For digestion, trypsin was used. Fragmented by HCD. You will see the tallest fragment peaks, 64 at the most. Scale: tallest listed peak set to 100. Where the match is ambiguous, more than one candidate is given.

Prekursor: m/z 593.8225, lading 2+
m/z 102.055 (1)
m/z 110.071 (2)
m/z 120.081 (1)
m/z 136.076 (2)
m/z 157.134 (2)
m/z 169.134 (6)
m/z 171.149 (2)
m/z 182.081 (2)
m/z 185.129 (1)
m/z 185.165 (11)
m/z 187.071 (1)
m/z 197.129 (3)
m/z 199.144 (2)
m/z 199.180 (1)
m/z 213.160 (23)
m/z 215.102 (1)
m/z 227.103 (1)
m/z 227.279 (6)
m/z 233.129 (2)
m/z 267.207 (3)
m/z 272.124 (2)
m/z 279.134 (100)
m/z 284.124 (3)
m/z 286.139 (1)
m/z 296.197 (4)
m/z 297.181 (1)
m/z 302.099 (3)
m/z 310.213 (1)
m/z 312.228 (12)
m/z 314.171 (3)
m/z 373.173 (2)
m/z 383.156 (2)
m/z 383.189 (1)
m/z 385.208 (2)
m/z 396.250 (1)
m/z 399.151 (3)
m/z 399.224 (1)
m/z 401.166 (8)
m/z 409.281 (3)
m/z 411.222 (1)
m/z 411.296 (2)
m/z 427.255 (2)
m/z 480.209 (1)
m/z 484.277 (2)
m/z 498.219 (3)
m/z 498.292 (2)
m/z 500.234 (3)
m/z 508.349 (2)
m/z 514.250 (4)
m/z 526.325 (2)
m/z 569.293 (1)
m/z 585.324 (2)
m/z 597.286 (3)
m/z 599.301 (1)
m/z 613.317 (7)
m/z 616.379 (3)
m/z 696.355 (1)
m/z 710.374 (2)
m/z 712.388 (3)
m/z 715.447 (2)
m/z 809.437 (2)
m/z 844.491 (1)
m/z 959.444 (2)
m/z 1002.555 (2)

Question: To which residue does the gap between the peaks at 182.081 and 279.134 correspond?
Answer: They sit 97.053 apart, and that matches proline (P) (residue mass 97.053).

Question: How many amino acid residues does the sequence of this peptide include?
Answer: Number of residues: 11.

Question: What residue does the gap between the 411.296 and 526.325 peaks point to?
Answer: Gap: 115.029 | Match: aspartate (D) | Residue mass: 115.027

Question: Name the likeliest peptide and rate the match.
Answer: VLVVDGEPVPY [99%]

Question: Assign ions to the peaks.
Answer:
- imm(E), 102.055
- imm(Y), 136.076
- internal-PV-CO, 169.134
- internal-VV-CO, 171.149
- y1+, 182.081
- a2+, 185.165
- internal-GE, 187.071
- internal-PV, 197.129
- internal-VV, 199.144
- b2+, 213.160
- internal-VD, 215.102
- internal-EP, 227.103
- internal-VDG, 272.124
- y2+, 279.134
- internal-GEP, 284.124
- internal-DGE, 302.099
- b3+, 312.228
- internal-VVD, 314.171
- internal-GEPV, 383.189
- internal-DGEP, 399.151
- internal-VDGE, 401.166
- b4+, 411.296
- internal-LVVD, 427.255
- b5+, 526.325
- b7+, 712.388
- b8+, 809.437

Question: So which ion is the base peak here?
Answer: That's y2+ at m/z 279.134, in other words the last 2 residues (PY), charge 1+.

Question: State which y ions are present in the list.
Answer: y1 and y2.

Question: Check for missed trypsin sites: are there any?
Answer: There are none.

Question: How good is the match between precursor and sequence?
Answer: A theoretical m/z of 593.8213 puts the error at +1.9 ppm.